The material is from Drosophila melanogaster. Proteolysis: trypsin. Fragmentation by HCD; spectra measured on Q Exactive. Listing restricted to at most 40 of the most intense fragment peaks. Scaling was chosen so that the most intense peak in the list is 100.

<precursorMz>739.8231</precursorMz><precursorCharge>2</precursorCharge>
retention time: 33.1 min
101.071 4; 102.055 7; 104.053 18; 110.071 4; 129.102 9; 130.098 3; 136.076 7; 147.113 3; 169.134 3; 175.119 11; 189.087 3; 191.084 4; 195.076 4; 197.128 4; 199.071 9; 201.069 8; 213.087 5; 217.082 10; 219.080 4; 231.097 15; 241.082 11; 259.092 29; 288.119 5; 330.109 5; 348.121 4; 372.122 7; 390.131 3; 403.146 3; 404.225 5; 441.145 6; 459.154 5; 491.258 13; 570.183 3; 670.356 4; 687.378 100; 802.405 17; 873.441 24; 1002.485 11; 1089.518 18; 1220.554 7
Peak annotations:
687.378 y6
259.092 b2
873.441 y8
1089.518 y10
104.053 imm M
802.405 y7
231.097 a2
491.258 y4
241.082 b2-H2O
175.119 y1
1002.485 y9
217.082 internal SE
199.071 internal SE-H2O
201.069 internal MS-H2O
372.122 b3-H2O
1220.554 y11
102.055 a1
213.087 internal DP
330.109 internal EMS-H2O
288.119 internal SEA
404.225 y3
459.154 b4-H2O
101.071 imm Q
191.084 internal MS-CO
197.128 internal PV
670.356 y6-NH3
219.080 internal MS
348.121 internal EMS
403.146 internal SEAD
169.134 internal PV-CO
189.087 internal ST
390.131 b3
Proposed peptides:
1) EEMSEADPVSTQR	very strong
Modified residues: none | Molecular formula: C58H95N17O26S | Precursor error: -2.6 ppm | Share of listed intensity explained: 90% | Bonds covered: 9 of 12 | Precursor neutral mass: 1477.632 Da